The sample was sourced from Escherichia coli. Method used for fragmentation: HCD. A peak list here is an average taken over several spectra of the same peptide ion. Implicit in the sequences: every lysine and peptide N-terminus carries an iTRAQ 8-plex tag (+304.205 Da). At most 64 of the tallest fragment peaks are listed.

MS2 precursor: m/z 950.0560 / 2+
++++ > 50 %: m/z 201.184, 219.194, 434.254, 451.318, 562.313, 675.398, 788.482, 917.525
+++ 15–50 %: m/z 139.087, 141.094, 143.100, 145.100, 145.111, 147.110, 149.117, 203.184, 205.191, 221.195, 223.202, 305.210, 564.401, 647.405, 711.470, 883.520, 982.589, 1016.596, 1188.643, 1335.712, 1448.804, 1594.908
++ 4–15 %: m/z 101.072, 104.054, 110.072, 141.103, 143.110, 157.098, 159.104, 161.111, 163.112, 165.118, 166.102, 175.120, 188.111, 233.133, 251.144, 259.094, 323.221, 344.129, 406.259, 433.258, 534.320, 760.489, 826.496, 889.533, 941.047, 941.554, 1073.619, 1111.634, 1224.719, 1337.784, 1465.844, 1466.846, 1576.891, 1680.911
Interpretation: EQLLEVGDFLK - 0.99
Modifications: only the fixed ones | Formula: C73[13C]14H143N19[15N]2O25 | Calculated monoisotopic mass: 1898.0974 Da | Share of listed intensity explained: 56% | Backbone bonds with an ion: 10 of 10 | Protein: NADH-quinone oxidoreductase subunit C/D (nuoC, P33599) | Organism: Escherichia coli | Stretches of unproven order: none
What each peak is: 101.072 immonium Q, 157.098 internal VG, 305.210 intact tag, 406.259 a1, 433.258 y5-H2O++, 434.254 b1, 451.318 y1, 534.320 a2, 562.313 b2, 564.401 y2, 647.405 a3, 675.398 b3, 711.470 y3, 760.489 a4, 788.482 b4, 826.496 y4, 883.520 y5, 889.533 a5, 917.525 b5, 941.047 precursor-H2O++, 941.554 precursor-NH3++, 982.589 y6, 1016.596 b6, 1073.619 b7, 1111.634 y7, 1188.643 b8, 1224.719 y8, 1335.712 b9, 1337.784 y9, 1448.804 b10, 1465.844 y10, 1466.846 y10 isotope